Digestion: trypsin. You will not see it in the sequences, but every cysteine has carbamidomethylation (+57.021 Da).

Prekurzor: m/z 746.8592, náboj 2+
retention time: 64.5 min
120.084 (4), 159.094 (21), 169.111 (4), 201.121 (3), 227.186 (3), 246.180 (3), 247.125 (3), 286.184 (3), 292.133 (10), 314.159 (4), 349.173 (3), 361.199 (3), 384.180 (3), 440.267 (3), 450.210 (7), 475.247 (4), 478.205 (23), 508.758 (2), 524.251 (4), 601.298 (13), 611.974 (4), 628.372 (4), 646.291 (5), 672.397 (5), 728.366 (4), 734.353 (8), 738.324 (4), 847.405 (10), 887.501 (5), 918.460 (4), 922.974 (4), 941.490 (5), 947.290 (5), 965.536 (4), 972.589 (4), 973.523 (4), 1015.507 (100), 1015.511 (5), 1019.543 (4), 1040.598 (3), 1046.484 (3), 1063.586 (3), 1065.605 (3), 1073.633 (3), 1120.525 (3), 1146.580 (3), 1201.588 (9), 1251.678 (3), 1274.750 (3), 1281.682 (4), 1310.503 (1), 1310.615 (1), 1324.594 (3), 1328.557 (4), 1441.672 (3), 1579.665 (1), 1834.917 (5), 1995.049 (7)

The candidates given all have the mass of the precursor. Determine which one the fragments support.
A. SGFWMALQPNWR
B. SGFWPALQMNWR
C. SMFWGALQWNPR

Result: B, SGFWPALQMNWR. Tally of matched b and y ions: 7 for A, 10 for B and 1 for C.

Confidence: confident
Fragment assignments: 120.084 [Imm-F] | 159.094 [Imm-W] | 292.133 [b3] | 361.199 [y2] | 450.210 [a4] | 475.247 [y3] | 478.205 [b4] | 601.298 [y9++] | 646.291 [b6] | 734.353 [y5] | 918.460 [y7] | 1015.511 [y8] | 1201.588 [y9]